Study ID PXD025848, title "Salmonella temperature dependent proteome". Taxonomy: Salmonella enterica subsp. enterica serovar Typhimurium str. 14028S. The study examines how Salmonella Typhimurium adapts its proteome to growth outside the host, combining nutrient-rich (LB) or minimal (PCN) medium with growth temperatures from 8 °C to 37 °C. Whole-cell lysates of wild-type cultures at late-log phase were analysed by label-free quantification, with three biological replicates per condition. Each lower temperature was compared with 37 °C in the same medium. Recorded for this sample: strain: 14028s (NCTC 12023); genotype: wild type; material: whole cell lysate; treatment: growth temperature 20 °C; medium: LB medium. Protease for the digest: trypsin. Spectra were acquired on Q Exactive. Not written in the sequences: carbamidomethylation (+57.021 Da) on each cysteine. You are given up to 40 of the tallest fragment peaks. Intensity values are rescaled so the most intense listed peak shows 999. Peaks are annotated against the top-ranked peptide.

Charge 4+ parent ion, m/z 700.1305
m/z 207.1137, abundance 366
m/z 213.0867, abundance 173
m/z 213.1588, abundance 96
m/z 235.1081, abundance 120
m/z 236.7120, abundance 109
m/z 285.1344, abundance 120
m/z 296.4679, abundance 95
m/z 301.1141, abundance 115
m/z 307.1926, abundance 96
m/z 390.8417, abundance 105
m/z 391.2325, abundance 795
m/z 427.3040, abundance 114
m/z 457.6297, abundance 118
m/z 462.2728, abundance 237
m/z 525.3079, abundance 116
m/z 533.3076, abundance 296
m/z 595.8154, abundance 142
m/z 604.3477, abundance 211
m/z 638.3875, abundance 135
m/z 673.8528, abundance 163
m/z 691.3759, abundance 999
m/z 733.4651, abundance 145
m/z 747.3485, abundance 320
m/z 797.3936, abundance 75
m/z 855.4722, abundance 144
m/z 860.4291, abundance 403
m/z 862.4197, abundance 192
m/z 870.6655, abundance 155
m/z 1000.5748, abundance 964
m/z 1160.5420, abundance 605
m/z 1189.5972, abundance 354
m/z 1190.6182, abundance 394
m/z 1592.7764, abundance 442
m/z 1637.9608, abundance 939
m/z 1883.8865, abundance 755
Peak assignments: y3 (391.2325), y4 (462.2728), y5 (533.3076), y6 (604.3477), y7 (691.3759), y10 (1000.5748), y16 (1637.9608), b2 (235.1081), b6 (747.3485), b7 (860.4291), b10 (1160.5420), a2 (207.1137), int(DP) (213.0867), int(VL) (213.1588), int(HF) (285.1344), int(QGD) (301.1141), int(PDLAKL) (638.3875)
Likeliest peptide: AYVEHFIQGDPDLAKLPVLSAAAPFK (confidence 90%)
Elemental formula: C132H201N31O36
Error: +2.8 ppm
Backbone bonds with an ion: 10 of 25
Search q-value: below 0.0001
Neutral mass: 2796.493 Da
Residues whose order the peaks leave open: A1-Y2, V3-F6, Q8-D10, P11-L16, P17-L19, P24-K26